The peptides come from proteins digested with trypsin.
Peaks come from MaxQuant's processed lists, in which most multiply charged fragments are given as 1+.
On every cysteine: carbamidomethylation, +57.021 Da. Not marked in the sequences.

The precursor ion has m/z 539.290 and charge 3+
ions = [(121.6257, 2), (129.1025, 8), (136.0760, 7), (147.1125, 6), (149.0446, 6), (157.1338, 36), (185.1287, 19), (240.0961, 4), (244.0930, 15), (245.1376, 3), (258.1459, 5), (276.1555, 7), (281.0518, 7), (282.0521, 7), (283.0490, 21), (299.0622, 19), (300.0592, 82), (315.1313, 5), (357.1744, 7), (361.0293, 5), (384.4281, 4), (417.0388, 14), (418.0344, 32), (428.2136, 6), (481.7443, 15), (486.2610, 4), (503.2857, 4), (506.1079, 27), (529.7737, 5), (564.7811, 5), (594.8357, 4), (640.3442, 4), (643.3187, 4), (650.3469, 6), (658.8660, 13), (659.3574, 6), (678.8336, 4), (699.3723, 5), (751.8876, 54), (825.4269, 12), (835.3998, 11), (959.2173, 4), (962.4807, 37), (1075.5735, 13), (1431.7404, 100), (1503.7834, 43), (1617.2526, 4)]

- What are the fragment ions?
  * 147.1125 = y1
* 276.1555 = y2
* 503.2857 = y4
* 640.3442 = y5
* 825.4269 = y7
* 962.4807 = y8
* 481.7443 = y8²⁺
* 1075.5735 = y9
* 594.8357 = y10²⁺
* 658.8660 = y11²⁺
* 1431.7404 = y12
* 751.8876 = y13²⁺
* 185.1287 = b2
* 428.2136 = b4
* 129.1025 = y1-H2O
* 258.1459 = y2-H2O
* 486.2610 = y4-NH3
* 529.7737 = y9-NH3²⁺
* 650.3469 = y11-NH3²⁺
* 157.1338 = a2
* 244.0930 = int(DQ)
* 315.1313 = int(ADQ)

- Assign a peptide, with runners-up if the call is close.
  {"LADQLIHNAHQVEK": "99%"}

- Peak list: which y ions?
  y1, y2, y4, y5, y7, y8, y9, y10, y11, y12 and y13.

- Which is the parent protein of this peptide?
  Vinculin (LOC113497872, A0A7E5VYM8, Trichoplusia ni), residues 547 to 560.

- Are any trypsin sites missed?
  None were missed.